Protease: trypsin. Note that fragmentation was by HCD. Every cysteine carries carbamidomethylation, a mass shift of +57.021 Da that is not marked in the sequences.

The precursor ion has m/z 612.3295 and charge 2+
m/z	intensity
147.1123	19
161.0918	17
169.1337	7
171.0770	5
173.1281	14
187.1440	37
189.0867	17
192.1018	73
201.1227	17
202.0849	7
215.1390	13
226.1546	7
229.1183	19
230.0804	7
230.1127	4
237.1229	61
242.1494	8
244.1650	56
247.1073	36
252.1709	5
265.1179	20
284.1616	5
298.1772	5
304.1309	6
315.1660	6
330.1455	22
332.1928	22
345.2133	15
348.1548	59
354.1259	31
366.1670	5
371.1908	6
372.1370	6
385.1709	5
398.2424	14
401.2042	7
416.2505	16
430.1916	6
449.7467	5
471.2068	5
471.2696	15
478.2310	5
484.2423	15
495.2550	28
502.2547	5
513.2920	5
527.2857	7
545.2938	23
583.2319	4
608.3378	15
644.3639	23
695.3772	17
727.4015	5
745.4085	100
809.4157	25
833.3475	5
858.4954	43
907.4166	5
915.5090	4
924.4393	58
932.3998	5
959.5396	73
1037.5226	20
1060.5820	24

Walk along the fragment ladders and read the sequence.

Precursor neutral mass is 1222.644 Da (m/z 612.3295, charge state 2+).

y series | from C-terminus | start H2O + H+ (19.018):
y1 147.1123: +128.0945 = K
y2 244.1650: +97.0527 = P
y3 345.2133: +101.0483 = T
y4 416.2505: +71.0372 = A
y5 545.2938: +129.0433 = E
y6 644.3639: +99.0701 = V
y7 745.4085: +101.0446 = T
y8 858.4954: +113.0869 = L/I
y9 959.5396: +101.0442 = T
y10 1060.5820: +101.0424 = T
Beyond the last y ion, up to the whole peptide (MH+): 163.07 = Y

b series, read from the N-terminus, beginning at a proton (1.007):
b2 265.1179: +264.1106 = maybe T + Y; order not shown
b3 366.1670: +101.0491 = T

Peptide matched to the spectrum: YTTITVEATPK, computed mass 1222.645 Da. These steps cannot tell L from I.

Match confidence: 99%
Marked peaks:
* 147.1123 = y1
* 173.1281 = internal-TV-CO
* 187.1440 = internal-TI-CO
* 201.1227 = internal-TV
* 215.1390 = internal-TI
* 226.1546 = y2-H2O
* 229.1183 = internal-VE
* 237.1229 = a2
* 244.1650 = y2
* 247.1073 = b2-H2O
* 265.1179 = b2
* 345.2133 = y3
* 348.1548 = b3-H2O
* 366.1670 = b3
* 398.2424 = y4-H2O
* 401.2042 = internal-TVEA
* 416.2505 = y4
* 471.2696 = y9-H2O++
* 527.2857 = y5-H2O
* 545.2938 = y5
* 644.3639 = y6
* 727.4015 = y7-H2O
* 745.4085 = y7
* 858.4954 = y8
* 959.5396 = y9
* 1060.5820 = y10